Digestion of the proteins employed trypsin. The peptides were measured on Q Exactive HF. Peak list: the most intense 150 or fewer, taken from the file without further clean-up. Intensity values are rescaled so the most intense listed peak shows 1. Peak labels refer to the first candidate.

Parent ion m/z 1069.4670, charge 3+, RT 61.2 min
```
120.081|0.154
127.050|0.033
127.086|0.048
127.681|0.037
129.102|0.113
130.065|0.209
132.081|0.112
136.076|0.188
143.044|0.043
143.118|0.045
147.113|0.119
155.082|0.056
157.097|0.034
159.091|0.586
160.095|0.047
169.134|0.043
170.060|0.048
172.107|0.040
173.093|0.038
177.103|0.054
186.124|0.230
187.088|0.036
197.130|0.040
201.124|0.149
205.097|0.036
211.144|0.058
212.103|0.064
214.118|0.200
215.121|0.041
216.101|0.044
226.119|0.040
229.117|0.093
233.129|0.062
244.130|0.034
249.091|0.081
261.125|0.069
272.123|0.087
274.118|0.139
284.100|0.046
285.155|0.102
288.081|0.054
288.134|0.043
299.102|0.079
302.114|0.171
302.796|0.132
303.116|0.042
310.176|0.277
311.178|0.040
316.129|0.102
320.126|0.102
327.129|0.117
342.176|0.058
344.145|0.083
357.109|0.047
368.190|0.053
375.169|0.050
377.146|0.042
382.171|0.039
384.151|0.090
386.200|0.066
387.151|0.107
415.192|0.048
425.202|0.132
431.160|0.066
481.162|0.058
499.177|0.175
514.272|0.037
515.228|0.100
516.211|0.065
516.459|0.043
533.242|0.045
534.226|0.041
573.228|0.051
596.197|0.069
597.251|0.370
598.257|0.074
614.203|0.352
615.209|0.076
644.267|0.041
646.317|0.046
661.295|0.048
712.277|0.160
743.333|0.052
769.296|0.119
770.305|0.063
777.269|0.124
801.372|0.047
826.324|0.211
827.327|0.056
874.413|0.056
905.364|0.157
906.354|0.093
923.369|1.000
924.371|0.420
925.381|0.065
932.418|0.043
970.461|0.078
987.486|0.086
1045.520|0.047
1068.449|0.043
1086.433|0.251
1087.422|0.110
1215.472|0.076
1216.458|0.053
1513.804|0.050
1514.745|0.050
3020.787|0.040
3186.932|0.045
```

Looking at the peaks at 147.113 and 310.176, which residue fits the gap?
gap=163.063; residue=tyrosine (Y); residue mass=163.063

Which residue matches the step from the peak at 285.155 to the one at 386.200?
A residue mass of 101.048, that of threonine (T), matches the observed gap of 101.045.

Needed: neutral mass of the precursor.
3205.379 Da. Working: subtract the proton mass 1.00728 from the m/z, then multiply by 3.

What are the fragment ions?
147.113 (y1) | 310.176 (y2) | 425.202 (y3) | 597.251 (y5) | 712.277 (y6) | 769.296 (y7) | 826.324 (y8) | 923.369 (y9) | 1086.433 (y10) | 1215.472 (y11) | 214.118 (b2) | 285.155 (b3) | 386.200 (b4) | 533.242 (b5) | 646.317 (b6) | 874.413 (b8) | 987.486 (b9) | 129.102 (y1-18) | 905.364 (y9-18) | 906.354 (y9-17) | 368.190 (b4-18) | 515.228 (b5-18) | 516.211 (b5-17) | 743.333 (b7-17) | 970.461 (b9-17) | 186.124 (a2) | 127.086 (int. PG-28) | 155.082 (int. PG) | 157.097 (int. GV) | 173.093 (int. AT) | 177.103 (int. GF-28) | 201.124 (int. DI-28) | 205.097 (int. GF) | 212.103 (int. PGG) | 229.117 (int. DI) | 233.129 (int. M(+15.99)I-28) | 249.091 (int. TM(+15.99)) | 261.125 (int. M(+15.99)I) | 272.123 (int. DGV) | 274.118 (int. DW-28) | 288.081 (int. N(+0.98)GD) | 288.134 (int. WE-28) | 302.114 (int. DW) | 316.129 (int. WE) | 320.126 (int. ATM(+15.99)) | 327.129 (int. PGGN(+0.98)) | 342.176 (int. INN) | 344.145 (int. DID) | 375.169 (int. M(+15.99)IN) | 377.146 (int. GFDG) | 384.151 (int. PGGN(+0.98)G) | 387.151 (int. DGVD) | 499.177 (int. PGGN(+0.98)GD) | 120.081 (Imm-F) | 136.076 (Imm-Y) | 159.091 (Imm-W) | 160.095 (Imm-W isotope) | 215.121 (b2 isotope) | 303.116 (int. DW isotope) | 311.178 (y2 isotope) | 598.257 (y5 isotope) | 770.305 (y7 isotope) | 827.327 (y8 isotope) | 924.371 (y9 isotope) | 925.381 (y9 2nd isotope)

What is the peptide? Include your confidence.
1. NVATM(+15.99)INNLGFDGVDIDWEYPGGN(+0.98)GDDYK: 99%

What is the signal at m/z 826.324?
It is y8 at m/z 826.324: the last 8 residues (GGNGDDYK), charge 1+.